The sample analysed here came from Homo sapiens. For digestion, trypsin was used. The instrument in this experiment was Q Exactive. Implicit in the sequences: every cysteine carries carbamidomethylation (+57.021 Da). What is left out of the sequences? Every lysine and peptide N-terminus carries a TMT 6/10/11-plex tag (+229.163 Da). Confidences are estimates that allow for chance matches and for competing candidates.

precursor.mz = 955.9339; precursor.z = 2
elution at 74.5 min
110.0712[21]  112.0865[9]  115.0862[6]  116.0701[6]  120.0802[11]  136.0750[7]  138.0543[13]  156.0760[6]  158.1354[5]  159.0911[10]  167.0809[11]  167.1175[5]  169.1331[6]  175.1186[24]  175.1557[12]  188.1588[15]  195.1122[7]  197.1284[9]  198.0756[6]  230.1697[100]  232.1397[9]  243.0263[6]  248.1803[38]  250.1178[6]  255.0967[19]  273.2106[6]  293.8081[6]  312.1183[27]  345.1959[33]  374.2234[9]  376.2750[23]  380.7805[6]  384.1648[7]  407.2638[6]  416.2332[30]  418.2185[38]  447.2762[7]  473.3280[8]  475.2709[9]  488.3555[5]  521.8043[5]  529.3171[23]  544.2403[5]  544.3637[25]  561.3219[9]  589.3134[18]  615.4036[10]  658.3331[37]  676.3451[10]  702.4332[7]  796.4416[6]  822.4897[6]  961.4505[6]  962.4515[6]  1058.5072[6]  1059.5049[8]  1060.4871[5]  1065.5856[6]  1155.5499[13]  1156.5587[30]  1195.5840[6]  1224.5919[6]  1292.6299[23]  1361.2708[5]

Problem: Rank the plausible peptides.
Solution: SGTNS[Phospho]PPPPFSDWGR
ID confidence: 99%

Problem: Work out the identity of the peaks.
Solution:
112.0865  imm(R-NH3)
120.0802  imm(F)
159.0911  imm(W)
175.1186  y1
230.1697  tag ion
232.1397  y2
374.2234  b2
418.2185  y3
447.2762  a3
475.2709  b3
544.2403  internal PPFSD
561.3219  a4
589.3134  b4
658.3331  b5-H3PO4
961.4505  y8
962.4515  y8 iso1
1058.5072  y9
1059.5049  y9 iso1
1155.5499  y10

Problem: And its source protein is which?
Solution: F-box only protein 4 (FBXO4, Q9UKT5), residues 8 to 22.

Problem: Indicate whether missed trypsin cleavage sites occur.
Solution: No missed sites.